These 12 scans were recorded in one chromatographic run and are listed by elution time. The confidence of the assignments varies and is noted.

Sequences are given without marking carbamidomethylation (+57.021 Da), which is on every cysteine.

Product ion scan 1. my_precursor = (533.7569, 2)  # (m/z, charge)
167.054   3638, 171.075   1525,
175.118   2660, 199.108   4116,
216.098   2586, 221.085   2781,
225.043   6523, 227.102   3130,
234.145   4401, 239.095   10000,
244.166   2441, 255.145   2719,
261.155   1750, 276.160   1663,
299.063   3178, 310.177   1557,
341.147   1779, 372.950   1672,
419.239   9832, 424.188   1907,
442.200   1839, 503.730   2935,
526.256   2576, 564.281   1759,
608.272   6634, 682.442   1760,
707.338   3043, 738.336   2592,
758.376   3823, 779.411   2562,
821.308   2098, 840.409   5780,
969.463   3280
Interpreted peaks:
840.409,y7
234.145,y2
199.108,a2
969.463,y8
227.102,b2
526.256,y4
424.188,b4-H2O
442.200,b4
341.147,b3
Peptide matches:
1) PENTVYESK - 99%

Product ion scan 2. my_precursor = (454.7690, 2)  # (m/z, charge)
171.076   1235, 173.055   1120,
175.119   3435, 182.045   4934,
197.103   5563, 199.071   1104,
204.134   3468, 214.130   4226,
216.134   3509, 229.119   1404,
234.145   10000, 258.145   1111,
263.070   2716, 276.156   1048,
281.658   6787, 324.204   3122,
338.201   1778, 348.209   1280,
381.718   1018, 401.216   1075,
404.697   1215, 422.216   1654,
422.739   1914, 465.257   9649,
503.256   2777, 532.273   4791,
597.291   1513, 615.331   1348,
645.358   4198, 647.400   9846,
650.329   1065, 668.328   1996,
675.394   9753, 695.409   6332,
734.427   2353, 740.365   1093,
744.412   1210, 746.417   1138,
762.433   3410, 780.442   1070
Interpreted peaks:
234.145,y2
647.400,a7
675.394,b7
465.257,b5
281.658,b6(2+)
695.409,y7
197.103,b2-NH3
214.130,b2
216.134,y2-H2O
762.433,b8
734.427,a8
338.201,b7(2+)
348.209,y7(2+)
744.412,b8-H2O
381.718,b8(2+)
Peptide matches:
1) GRPPGPISK - 95%

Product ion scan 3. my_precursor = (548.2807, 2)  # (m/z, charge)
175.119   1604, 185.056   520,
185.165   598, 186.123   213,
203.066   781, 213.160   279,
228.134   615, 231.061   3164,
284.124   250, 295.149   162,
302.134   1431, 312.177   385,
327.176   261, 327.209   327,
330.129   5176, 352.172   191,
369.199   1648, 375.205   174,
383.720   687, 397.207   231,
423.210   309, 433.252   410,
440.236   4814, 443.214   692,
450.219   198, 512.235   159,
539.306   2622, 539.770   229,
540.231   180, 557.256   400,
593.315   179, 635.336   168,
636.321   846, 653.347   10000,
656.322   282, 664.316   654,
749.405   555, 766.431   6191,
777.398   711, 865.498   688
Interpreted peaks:
653.347,y6
766.431,y7
330.129,b3
440.236,y4
231.061,b2
539.306,y5
369.199,y3
175.119,y1
302.134,a3
636.321,y6-NH3
203.066,a2
443.214,b4
865.498,y8
383.720,y7(2+)
228.134,internal IN
185.165,internal VI-CO
749.405,y7-NH3
433.252,y8(2+)
557.256,b5
312.177,y2
423.210,y4-NH3
656.322,b6
213.160,internal VI
327.176,y6(2+)
539.770,prec-NH3(2+)
352.172,y3-NH3
540.231,b5-NH3
375.205,y7-NH3(2+)
295.149,y2-NH3
Peptide matches:
1) DDVINVAGHR - 99%

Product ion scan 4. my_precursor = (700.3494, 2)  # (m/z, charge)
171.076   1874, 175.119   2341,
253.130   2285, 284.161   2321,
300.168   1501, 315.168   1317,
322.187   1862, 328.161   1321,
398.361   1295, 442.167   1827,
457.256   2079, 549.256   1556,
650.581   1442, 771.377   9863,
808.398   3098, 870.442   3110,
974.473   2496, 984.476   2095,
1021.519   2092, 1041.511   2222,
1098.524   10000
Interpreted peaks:
1098.524,y12
771.377,y8
870.442,y9
175.119,y1
284.161,b3-H2O
1041.511,y11
984.476,y10
457.256,y5
171.076,b2-H2O
328.161,internal GGNV
Peptide matches:
1) STIGGNVAENAGGPR - 99%

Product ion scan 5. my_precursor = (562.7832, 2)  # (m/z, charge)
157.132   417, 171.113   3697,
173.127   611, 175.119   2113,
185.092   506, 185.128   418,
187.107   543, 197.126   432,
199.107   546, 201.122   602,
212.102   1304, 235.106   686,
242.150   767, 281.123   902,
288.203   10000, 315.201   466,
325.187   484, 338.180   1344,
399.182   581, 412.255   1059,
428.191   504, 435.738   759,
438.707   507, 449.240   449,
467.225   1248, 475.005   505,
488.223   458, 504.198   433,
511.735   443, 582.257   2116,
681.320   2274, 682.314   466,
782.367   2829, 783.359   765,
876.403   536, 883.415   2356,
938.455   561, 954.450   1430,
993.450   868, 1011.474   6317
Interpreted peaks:
1011.474,y9
171.113,b2
782.367,y6
883.415,y7
681.320,y5
582.257,y4
175.119,y1
954.450,y8
338.180,y2
467.225,y3
242.150,b3
173.127,internal TV-CO
201.122,internal TV
325.187,b4-H2O
Peptide matches:
1) IGATTVDEYR - 99%

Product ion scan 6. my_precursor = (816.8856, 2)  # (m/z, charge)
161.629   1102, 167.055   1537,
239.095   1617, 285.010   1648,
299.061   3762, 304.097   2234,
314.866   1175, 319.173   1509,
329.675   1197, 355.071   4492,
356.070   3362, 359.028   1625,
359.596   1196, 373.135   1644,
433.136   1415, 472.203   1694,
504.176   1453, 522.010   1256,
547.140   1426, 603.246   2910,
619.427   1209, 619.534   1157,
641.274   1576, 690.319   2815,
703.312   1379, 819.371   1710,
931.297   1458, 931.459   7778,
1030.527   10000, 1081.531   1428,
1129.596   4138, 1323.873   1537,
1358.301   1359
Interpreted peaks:
1030.527,y9
931.459,y8
1129.596,y10
603.246,b6
690.319,y6
304.097,b3
373.135,internal GDEA
319.173,y3
504.176,b5
433.136,b4
Peptide matches:
1) MGDEAVVIQNQEGSR - 99%

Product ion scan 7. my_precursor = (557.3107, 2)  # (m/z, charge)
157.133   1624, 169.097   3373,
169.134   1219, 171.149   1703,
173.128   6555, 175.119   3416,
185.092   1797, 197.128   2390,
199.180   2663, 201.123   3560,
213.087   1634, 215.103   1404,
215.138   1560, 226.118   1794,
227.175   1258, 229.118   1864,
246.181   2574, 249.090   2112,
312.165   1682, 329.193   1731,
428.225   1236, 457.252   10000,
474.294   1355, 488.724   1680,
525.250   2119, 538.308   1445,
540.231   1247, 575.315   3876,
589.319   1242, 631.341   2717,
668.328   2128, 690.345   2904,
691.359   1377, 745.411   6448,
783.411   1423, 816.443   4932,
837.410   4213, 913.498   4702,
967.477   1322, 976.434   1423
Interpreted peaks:
457.252,y9(2+)
173.128,a2
745.411,y7
816.443,y8
913.498,y9
201.123,b2
246.181,y2
226.118,internal PAG
474.294,y4
589.319,y5
Peptide matches:
1) SLPAGVDVEVK - 99%

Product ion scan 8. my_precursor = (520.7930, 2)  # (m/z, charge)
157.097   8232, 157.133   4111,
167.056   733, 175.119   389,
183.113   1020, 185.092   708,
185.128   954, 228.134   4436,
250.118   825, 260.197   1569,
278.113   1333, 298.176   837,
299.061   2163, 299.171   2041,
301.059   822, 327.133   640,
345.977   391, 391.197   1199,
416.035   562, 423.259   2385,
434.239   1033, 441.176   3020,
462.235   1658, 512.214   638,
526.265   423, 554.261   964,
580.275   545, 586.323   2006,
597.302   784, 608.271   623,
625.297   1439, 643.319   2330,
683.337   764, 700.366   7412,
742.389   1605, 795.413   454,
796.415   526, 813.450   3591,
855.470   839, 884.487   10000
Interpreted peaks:
884.487,y7
157.097,b2
700.366,y5
228.134,b3
157.133,internal AI-CO
813.450,y6
441.176,internal NYY
423.259,y3
299.171,internal AIN
586.323,y4
462.235,internal AINY
260.197,y2
278.113,internal NY
391.197,internal INY
554.261,internal INYY
185.128,internal AI
250.118,internal NY-CO
683.337,y5-NH3
327.133,internal YY
Peptide matches:
1) GVAINYYIK - 99%

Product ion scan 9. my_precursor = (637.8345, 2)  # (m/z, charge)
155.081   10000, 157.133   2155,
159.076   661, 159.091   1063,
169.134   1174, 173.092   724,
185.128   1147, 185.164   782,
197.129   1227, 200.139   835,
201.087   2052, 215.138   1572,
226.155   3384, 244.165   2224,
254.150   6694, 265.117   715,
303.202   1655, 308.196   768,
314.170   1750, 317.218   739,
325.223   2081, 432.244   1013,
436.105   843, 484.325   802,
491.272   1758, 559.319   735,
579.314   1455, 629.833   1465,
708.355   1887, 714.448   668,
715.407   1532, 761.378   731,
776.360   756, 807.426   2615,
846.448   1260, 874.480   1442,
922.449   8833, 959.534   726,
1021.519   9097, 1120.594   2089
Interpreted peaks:
155.081,b2
1021.519,y9
922.449,y8
254.150,b3
226.155,a3
807.426,y7
1120.594,y10
708.355,y6
314.170,internal VVD
303.202,y3
579.314,y5
197.129,internal PV
169.134,internal PV-CO
432.244,y4
Peptide matches:
1) GPVVDVEFEGVK - 99%

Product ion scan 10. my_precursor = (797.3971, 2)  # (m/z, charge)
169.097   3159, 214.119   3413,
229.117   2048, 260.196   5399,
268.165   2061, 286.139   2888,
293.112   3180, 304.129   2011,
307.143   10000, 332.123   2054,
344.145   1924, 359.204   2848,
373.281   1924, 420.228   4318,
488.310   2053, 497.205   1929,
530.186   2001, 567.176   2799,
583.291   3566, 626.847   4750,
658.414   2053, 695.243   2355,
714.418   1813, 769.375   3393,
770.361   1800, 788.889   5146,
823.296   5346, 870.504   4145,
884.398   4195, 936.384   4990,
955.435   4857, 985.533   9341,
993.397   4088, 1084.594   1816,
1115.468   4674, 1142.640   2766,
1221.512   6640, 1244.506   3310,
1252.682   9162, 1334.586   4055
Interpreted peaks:
1221.512,b11
260.196,y2
823.296,b7
788.889,prec-NH3(2+)
936.384,b8
993.397,b9
1334.586,b12
286.139,internal GID
567.176,b5
1142.640,y10
695.243,b6
488.310,y4
658.414,y6
497.205,b9(2+)
373.281,y3
Peptide matches:
1) (+27.99)-GDNHDQQLGIDIIK - 25%
2) something unlisted - 75%

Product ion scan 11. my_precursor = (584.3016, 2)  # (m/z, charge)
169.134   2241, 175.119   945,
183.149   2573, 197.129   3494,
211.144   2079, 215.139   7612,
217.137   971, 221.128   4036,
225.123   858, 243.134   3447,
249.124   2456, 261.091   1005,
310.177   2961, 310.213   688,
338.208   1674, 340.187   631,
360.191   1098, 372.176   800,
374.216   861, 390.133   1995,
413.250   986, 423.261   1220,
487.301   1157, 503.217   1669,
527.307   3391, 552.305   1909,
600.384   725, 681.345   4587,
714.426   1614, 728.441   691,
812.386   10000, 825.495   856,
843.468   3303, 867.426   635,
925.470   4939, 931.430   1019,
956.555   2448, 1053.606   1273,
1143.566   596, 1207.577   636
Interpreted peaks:
812.386,y6
215.139,a2
925.470,y7
681.345,y5
243.134,b2
310.177,y2
390.133,internal MEE
552.305,y4
338.208,b3-H2O
503.217,internal IMEE
423.261,y3
261.091,internal ME
225.123,b2-H2O
372.176,internal EEI
Peptide matches:
1) ELIMEEIYK - 99%

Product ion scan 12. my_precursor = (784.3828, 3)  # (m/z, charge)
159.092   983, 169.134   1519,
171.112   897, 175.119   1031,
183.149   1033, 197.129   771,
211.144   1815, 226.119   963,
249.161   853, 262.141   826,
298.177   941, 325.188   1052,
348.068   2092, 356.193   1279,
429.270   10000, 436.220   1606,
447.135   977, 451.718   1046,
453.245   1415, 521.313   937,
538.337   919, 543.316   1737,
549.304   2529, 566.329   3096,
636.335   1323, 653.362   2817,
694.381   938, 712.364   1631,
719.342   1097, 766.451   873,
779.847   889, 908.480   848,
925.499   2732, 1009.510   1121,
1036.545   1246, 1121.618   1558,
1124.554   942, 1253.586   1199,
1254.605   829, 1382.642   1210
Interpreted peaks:
169.134,a2
1382.642,y12
1253.586,y11
1009.510,y9
159.092,imm W
1124.554,y10
694.381,y6
779.847,b14(2+)
908.480,y8
262.141,y2
197.129,b2
Peptide matches:
1) VPHGAIHAWEEDTDVFTAIDK - 90%

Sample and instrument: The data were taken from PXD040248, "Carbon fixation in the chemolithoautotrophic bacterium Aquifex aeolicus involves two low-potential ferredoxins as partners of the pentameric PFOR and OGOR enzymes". The biological material was derived from Aquifex aeolicus. Conditions of this sample: strain: VF5; material: cells; medium: SME mineral medium with thiosulfate under H2/CO2; time: late exponential phase; extract: total protein extract (5% SDS), S-Trap digestion. Enzyme used for proteolysis: trypsin. Fragment spectra were generated by HCD and measured on Q Exactive.